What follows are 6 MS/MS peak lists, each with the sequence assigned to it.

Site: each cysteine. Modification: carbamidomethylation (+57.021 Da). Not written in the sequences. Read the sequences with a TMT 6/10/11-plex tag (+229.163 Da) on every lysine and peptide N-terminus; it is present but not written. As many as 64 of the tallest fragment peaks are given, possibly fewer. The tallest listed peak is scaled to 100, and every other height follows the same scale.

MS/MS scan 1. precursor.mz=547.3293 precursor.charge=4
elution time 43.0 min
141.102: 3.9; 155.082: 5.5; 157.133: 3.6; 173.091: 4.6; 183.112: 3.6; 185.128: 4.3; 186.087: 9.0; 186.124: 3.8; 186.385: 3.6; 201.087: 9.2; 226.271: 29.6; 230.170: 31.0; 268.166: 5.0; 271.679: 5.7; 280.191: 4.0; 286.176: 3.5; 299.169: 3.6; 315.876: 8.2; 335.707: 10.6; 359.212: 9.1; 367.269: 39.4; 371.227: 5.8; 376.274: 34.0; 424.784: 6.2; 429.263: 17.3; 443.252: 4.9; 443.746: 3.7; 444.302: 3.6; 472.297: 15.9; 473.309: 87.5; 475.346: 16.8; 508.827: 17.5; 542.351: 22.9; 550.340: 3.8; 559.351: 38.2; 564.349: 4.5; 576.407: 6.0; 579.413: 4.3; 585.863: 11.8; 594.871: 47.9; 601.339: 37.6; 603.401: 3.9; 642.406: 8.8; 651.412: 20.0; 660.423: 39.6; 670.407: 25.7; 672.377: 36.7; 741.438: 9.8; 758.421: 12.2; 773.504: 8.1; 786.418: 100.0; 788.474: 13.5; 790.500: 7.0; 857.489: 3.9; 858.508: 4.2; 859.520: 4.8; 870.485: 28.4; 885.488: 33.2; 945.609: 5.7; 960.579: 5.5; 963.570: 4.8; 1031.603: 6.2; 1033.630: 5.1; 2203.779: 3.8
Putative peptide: ELEANVLATAPDKK
Match probability: 99%
Chemical formula: C89[13C]12H171N20[15N]3O29
Fragment annotation:
141.102: 3.9 ?; 155.082: 5.5 int AT-H2O; 157.133: 3.6 int LA-CO; 173.091: 4.6 int AT; 183.112: 3.6 ?; 185.128: 4.3 int LA; 186.087: 9.0 int AN; 186.124: 3.8 ?; 186.385: 3.6 ?; 201.087: 9.2 int EA; 226.271: 29.6 ?; 230.170: 31.0 intact tag; 268.166: 5.0 int LAT-H2O; 271.679: 5.7 ?; 280.191: 4.0 ?; 286.176: 3.5 int LAT; 299.169: 3.6 ?; 315.876: 8.2 y4³⁺; 335.707: 10.6 ?; 359.212: 9.1 b1; 367.269: 39.4 y2²⁺; 371.227: 5.8 ?; 376.274: 34.0 y1; 424.784: 6.2 y3²⁺; 429.263: 17.3 ?; 443.252: 4.9 ?; 443.746: 3.7 ?; 444.302: 3.6 a2; 472.297: 15.9 b2; 473.309: 87.5 y4²⁺; 475.346: 16.8 ?; 508.827: 17.5 y5²⁺; 542.351: 22.9 ?; 550.340: 3.8 y6-H2O²⁺; 559.351: 38.2 y6²⁺; 564.349: 4.5 ?; 576.407: 6.0 ?; 579.413: 4.3 ?; 585.863: 11.8 y7-H2O²⁺; 594.871: 47.9 y7²⁺; 601.339: 37.6 b3; 603.401: 3.9 ?; 642.406: 8.8 y8-H2O²⁺; 651.412: 20.0 y8²⁺; 660.423: 39.6 ?; 670.407: 25.7 ?; 672.377: 36.7 b4; 741.438: 9.8 ?; 758.421: 12.2 a5; 773.504: 8.1 ?; 786.418: 100.0 b5; 788.474: 13.5 ?; 790.500: 7.0 ?; 857.489: 3.9 a6; 858.508: 4.2 ?; 859.520: 4.8 ?; 870.485: 28.4 ?; 885.488: 33.2 b6; 945.609: 5.7 y4; 960.579: 5.5 ?; 963.570: 4.8 ?; 1031.603: 6.2 ?; 1033.630: 5.1 ?; 2203.779: 3.8 ?

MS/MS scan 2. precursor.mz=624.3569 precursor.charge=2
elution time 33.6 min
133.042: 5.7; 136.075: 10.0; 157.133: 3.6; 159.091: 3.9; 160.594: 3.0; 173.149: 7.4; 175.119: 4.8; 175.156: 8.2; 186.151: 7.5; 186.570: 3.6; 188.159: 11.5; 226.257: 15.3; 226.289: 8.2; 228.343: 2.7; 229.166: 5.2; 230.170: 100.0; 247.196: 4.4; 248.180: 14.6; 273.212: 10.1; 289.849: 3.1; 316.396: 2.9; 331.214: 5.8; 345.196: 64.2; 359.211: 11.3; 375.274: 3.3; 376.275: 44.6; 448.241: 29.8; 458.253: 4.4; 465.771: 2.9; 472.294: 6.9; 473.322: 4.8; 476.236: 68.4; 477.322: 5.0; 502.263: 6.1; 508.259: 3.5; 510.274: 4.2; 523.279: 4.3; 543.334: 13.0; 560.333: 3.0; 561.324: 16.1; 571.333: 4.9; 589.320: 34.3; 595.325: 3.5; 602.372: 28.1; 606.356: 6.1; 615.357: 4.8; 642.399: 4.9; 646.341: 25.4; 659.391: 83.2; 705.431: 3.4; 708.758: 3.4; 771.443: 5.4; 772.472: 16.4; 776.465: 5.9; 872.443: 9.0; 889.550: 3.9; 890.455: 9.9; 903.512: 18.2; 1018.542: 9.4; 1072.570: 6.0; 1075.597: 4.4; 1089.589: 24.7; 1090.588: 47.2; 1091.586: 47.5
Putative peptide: DMIGPEK
Match probability: 95%
Chemical formula: C49[13C]8H96N10[15N]2O16S
Fragment annotation:
133.042: 5.7 ?; 136.075: 10.0 ?; 157.133: 3.6 ?; 159.091: 3.9 ?; 160.594: 3.0 ?; 173.149: 7.4 ?; 175.119: 4.8 ?; 175.156: 8.2 ?; 186.151: 7.5 ?; 186.570: 3.6 ?; 188.159: 11.5 ?; 226.257: 15.3 ?; 226.289: 8.2 ?; 228.343: 2.7 ?; 229.166: 5.2 ?; 230.170: 100.0 intact tag; 247.196: 4.4 ?; 248.180: 14.6 ?; 273.212: 10.1 ?; 289.849: 3.1 ?; 316.396: 2.9 ?; 331.214: 5.8 ?; 345.196: 64.2 b1; 359.211: 11.3 ?; 375.274: 3.3 ?; 376.275: 44.6 y1; 448.241: 29.8 a2; 458.253: 4.4 ?; 465.771: 2.9 ?; 472.294: 6.9 ?; 473.322: 4.8 ?; 476.236: 68.4 b2; 477.322: 5.0 ?; 502.263: 6.1 ?; 508.259: 3.5 ?; 510.274: 4.2 ?; 523.279: 4.3 ?; 543.334: 13.0 ?; 560.333: 3.0 ?; 561.324: 16.1 a3; 571.333: 4.9 ?; 589.320: 34.3 b3; 595.325: 3.5 ?; 602.372: 28.1 y3; 606.356: 6.1 ?; 615.357: 4.8 ?; 642.399: 4.9 ?; 646.341: 25.4 b4; 659.391: 83.2 y4; 705.431: 3.4 ?; 708.758: 3.4 ?; 771.443: 5.4 ?; 772.472: 16.4 y5; 776.465: 5.9 ?; 872.443: 9.0 b6; 889.550: 3.9 ?; 890.455: 9.9 ?; 903.512: 18.2 y6; 1018.542: 9.4 ?; 1072.570: 6.0 ?; 1075.597: 4.4 ?; 1089.589: 24.7 ?; 1090.588: 47.2 ?; 1091.586: 47.5 ?

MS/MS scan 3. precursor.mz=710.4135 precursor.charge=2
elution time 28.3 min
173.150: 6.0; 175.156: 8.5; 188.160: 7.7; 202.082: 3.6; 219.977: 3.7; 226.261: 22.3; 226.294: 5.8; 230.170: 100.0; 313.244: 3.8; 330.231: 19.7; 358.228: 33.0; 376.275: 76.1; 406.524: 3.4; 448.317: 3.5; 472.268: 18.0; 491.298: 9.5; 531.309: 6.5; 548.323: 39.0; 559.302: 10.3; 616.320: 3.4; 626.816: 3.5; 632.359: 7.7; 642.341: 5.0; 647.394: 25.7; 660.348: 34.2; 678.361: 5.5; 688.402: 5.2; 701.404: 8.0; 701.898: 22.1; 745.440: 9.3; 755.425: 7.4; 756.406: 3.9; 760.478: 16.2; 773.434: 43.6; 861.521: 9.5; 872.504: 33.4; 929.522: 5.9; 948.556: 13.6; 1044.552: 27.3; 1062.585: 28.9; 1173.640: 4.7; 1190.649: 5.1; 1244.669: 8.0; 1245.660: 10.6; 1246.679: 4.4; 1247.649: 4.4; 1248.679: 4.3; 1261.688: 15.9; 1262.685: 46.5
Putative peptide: QNSTLVGDK
Match probability: 99%
Chemical formula: C55[13C]8H108N14[15N]2O20
Fragment annotation:
173.150: 6.0 ?; 175.156: 8.5 ?; 188.160: 7.7 ?; 202.082: 3.6 int NS; 219.977: 3.7 ?; 226.261: 22.3 ?; 226.294: 5.8 ?; 230.170: 100.0 intact tag; 313.244: 3.8 ?; 330.231: 19.7 a1; 358.228: 33.0 b1; 376.275: 76.1 y1; 406.524: 3.4 ?; 448.317: 3.5 ?; 472.268: 18.0 b2; 491.298: 9.5 y2; 531.309: 6.5 a3; 548.323: 39.0 y3; 559.302: 10.3 b3; 616.320: 3.4 ?; 626.816: 3.5 ?; 632.359: 7.7 a4; 642.341: 5.0 b4-H2O; 647.394: 25.7 y4; 660.348: 34.2 b4; 678.361: 5.5 ?; 688.402: 5.2 ?; 701.404: 8.0 p-H2O²⁺; 701.898: 22.1 p-NH3²⁺; 745.440: 9.3 a5; 755.425: 7.4 b5-H2O; 756.406: 3.9 b5-NH3; 760.478: 16.2 y5; 773.434: 43.6 b5; 861.521: 9.5 y6; 872.504: 33.4 b6; 929.522: 5.9 b7; 948.556: 13.6 y7; 1044.552: 27.3 b8; 1062.585: 28.9 y8; 1173.640: 4.7 ?; 1190.649: 5.1 ?; 1244.669: 8.0 ?; 1245.660: 10.6 ?; 1246.679: 4.4 ?; 1247.649: 4.4 ?; 1248.679: 4.3 ?; 1261.688: 15.9 ?; 1262.685: 46.5 ?

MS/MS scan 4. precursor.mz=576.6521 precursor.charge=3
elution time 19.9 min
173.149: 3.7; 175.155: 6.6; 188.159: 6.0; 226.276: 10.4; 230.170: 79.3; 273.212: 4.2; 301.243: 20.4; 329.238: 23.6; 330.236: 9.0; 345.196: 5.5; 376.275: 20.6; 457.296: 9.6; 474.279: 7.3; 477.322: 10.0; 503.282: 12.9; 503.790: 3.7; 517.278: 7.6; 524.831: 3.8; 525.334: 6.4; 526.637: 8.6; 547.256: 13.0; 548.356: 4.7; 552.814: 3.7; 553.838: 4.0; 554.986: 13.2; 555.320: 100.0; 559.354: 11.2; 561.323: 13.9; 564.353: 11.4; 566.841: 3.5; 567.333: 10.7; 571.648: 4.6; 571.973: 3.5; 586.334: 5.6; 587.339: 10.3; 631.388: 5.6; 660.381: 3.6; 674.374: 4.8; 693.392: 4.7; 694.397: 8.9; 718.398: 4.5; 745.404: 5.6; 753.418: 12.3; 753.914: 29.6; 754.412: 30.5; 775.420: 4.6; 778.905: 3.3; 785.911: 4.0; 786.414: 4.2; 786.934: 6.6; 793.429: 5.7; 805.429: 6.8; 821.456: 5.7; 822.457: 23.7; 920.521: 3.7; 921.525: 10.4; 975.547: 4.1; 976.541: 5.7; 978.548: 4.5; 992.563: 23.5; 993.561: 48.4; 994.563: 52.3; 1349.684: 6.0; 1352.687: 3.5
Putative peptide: DSDKEM[Oxidation]ATK
Match probability: 90%
Chemical formula: C64[13C]12H129N14[15N]3O25S
Fragment annotation:
173.149: 3.7 ?; 175.155: 6.6 ?; 188.159: 6.0 ?; 226.276: 10.4 ?; 230.170: 79.3 intact tag; 273.212: 4.2 ?; 301.243: 20.4 ?; 329.238: 23.6 ?; 330.236: 9.0 ?; 345.196: 5.5 b1; 376.275: 20.6 y1; 457.296: 9.6 ?; 474.279: 7.3 ?; 477.322: 10.0 y2; 503.282: 12.9 ?; 503.790: 3.7 ?; 517.278: 7.6 b5²⁺; 524.831: 3.8 ?; 525.334: 6.4 ?; 526.637: 8.6 ?; 547.256: 13.0 b3; 548.356: 4.7 y3; 552.814: 3.7 ?; 553.838: 4.0 ?; 554.986: 13.2 ?; 555.320: 100.0 p-CH4SO³⁺; 559.354: 11.2 ?; 561.323: 13.9 ?; 564.353: 11.4 ?; 566.841: 3.5 ?; 567.333: 10.7 ?; 571.648: 4.6 ?; 571.973: 3.5 ?; 586.334: 5.6 ?; 587.339: 10.3 ?; 631.388: 5.6 ?; 660.381: 3.6 ?; 674.374: 4.8 ?; 693.392: 4.7 ?; 694.397: 8.9 ?; 718.398: 4.5 ?; 745.404: 5.6 ?; 753.418: 12.3 ?; 753.914: 29.6 ?; 754.412: 30.5 ?; 775.420: 4.6 ?; 778.905: 3.3 ?; 785.911: 4.0 ?; 786.414: 4.2 ?; 786.934: 6.6 ?; 793.429: 5.7 ?; 805.429: 6.8 ?; 821.456: 5.7 ?; 822.457: 23.7 ?; 920.521: 3.7 ?; 921.525: 10.4 ?; 975.547: 4.1 ?; 976.541: 5.7 ?; 978.548: 4.5 ?; 992.563: 23.5 ?; 993.561: 48.4 ?; 994.563: 52.3 ?; 1349.684: 6.0 ?; 1352.687: 3.5 b8

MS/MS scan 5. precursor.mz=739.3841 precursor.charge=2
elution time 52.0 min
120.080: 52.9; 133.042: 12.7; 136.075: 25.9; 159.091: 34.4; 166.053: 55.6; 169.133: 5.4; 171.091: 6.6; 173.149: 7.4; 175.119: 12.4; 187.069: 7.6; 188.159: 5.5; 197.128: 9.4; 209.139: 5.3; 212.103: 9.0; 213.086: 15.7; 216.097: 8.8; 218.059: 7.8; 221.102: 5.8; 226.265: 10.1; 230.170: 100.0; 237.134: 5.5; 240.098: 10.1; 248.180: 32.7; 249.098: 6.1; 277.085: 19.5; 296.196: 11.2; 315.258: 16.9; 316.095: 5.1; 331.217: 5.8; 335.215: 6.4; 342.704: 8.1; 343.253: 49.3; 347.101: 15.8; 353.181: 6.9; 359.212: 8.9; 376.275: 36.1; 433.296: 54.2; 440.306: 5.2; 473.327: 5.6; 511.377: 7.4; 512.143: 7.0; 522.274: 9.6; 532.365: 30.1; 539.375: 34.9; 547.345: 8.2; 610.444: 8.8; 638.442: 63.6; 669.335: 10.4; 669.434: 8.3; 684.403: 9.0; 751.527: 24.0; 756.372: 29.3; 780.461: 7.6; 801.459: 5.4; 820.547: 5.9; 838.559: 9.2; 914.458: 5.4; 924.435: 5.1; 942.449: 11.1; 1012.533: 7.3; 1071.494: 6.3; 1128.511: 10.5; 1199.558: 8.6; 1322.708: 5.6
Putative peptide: LPVVISQCGEM[Oxidation]
Match probability: 99%
Chemical formula: C60[13C]4H109N14[15N]O20S2
Fragment annotation:
120.080: 52.9 ?; 133.042: 12.7 imm(C(cam)); 136.075: 25.9 ?; 159.091: 34.4 ?; 166.053: 55.6 y1; 169.133: 5.4 ?; 171.091: 6.6 ?; 173.149: 7.4 ?; 175.119: 12.4 ?; 187.069: 7.6 ?; 188.159: 5.5 ?; 197.128: 9.4 ?; 209.139: 5.3 ?; 212.103: 9.0 ?; 213.086: 15.7 ?; 216.097: 8.8 ?; 218.059: 7.8 ?; 221.102: 5.8 ?; 226.265: 10.1 ?; 230.170: 100.0 intact tag; 237.134: 5.5 ?; 240.098: 10.1 ?; 248.180: 32.7 ?; 249.098: 6.1 ?; 277.085: 19.5 y2-H2O; 296.196: 11.2 int PVV; 315.258: 16.9 a1; 316.095: 5.1 ?; 331.217: 5.8 ?; 335.215: 6.4 ?; 342.704: 8.1 ?; 343.253: 49.3 b1; 347.101: 15.8 int CGE; 353.181: 6.9 ?; 359.212: 8.9 ?; 376.275: 36.1 ?; 433.296: 54.2 ?; 440.306: 5.2 b2; 473.327: 5.6 ?; 511.377: 7.4 a3; 512.143: 7.0 y4; 522.274: 9.6 ?; 532.365: 30.1 ?; 539.375: 34.9 b3; 547.345: 8.2 ?; 610.444: 8.8 a4; 638.442: 63.6 b4; 669.335: 10.4 ?; 669.434: 8.3 ?; 684.403: 9.0 ?; 751.527: 24.0 b5; 756.372: 29.3 ?; 780.461: 7.6 ?; 801.459: 5.4 ?; 820.547: 5.9 b6-H2O; 838.559: 9.2 b6; 914.458: 5.4 ?; 924.435: 5.1 ?; 942.449: 11.1 ?; 1012.533: 7.3 ?; 1071.494: 6.3 ?; 1128.511: 10.5 ?; 1199.558: 8.6 ?; 1322.708: 5.6 ?

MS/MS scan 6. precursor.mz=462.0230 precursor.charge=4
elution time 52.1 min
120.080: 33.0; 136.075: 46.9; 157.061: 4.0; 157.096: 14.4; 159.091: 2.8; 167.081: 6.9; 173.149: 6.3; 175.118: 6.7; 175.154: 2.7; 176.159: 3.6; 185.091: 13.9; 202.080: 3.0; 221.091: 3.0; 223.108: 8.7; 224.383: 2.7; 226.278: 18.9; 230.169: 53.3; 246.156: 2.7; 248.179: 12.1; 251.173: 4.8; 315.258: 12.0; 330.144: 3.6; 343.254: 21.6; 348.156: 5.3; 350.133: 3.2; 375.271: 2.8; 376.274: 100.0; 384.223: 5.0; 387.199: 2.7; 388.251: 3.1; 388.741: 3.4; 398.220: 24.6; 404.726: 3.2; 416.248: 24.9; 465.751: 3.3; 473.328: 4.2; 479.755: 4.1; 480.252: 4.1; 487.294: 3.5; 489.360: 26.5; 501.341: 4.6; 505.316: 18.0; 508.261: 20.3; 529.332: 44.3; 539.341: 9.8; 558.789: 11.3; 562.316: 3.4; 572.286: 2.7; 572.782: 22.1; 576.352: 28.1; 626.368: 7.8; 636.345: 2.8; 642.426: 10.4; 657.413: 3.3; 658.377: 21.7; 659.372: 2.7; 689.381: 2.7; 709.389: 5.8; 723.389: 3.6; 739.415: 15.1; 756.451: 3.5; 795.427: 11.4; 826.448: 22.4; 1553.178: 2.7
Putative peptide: WIEHYGEIVIK
Match probability: 99%
Chemical formula: C83[13C]8H139N17[15N]2O21
Fragment annotation:
120.080: 33.0 ?; 136.075: 46.9 imm(Y); 157.061: 4.0 ?; 157.096: 14.4 ?; 159.091: 2.8 imm(W); 167.081: 6.9 ?; 173.149: 6.3 ?; 175.118: 6.7 ?; 175.154: 2.7 ?; 176.159: 3.6 ?; 185.091: 13.9 ?; 202.080: 3.0 ?; 221.091: 3.0 int YG; 223.108: 8.7 ?; 224.383: 2.7 ?; 226.278: 18.9 ?; 230.169: 53.3 intact tag; 246.156: 2.7 ?; 248.179: 12.1 ?; 251.173: 4.8 ?; 315.258: 12.0 ?; 330.144: 3.6 ?; 343.254: 21.6 ?; 348.156: 5.3 ?; 350.133: 3.2 int YGE; 375.271: 2.8 ?; 376.274: 100.0 y1; 384.223: 5.0 ?; 387.199: 2.7 ?; 388.251: 3.1 a1; 388.741: 3.4 ?; 398.220: 24.6 b4²⁺; 404.726: 3.2 ?; 416.248: 24.9 b1; 465.751: 3.3 ?; 473.328: 4.2 ?; 479.755: 4.1 b5²⁺; 480.252: 4.1 b5²⁺ isotope; 487.294: 3.5 ?; 489.360: 26.5 y2; 501.341: 4.6 a2; 505.316: 18.0 ?; 508.261: 20.3 b6²⁺; 529.332: 44.3 b2; 539.341: 9.8 ?; 558.789: 11.3 ?; 562.316: 3.4 ?; 572.286: 2.7 ?; 572.782: 22.1 b7²⁺; 576.352: 28.1 ?; 626.368: 7.8 ?; 636.345: 2.8 ?; 642.426: 10.4 ?; 657.413: 3.3 ?; 658.377: 21.7 b3; 659.372: 2.7 ?; 689.381: 2.7 ?; 709.389: 5.8 ?; 723.389: 3.6 ?; 739.415: 15.1 ?; 756.451: 3.5 ?; 795.427: 11.4 b4; 826.448: 22.4 ?; 1553.178: 2.7 ?

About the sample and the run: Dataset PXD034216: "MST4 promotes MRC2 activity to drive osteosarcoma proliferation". Organism of origin: Homo sapiens. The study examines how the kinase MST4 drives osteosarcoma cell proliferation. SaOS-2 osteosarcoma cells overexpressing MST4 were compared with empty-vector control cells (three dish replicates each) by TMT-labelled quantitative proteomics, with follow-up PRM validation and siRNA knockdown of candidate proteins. Sample details: strain: SaOS-2; material: osteosarcoma cells; tmt mix: MST4 overexpression and empty vector control, three replicates each. Digestion: trypsin. Fragmentation was carried out by HCD, with Orbitrap Fusion as the instrument.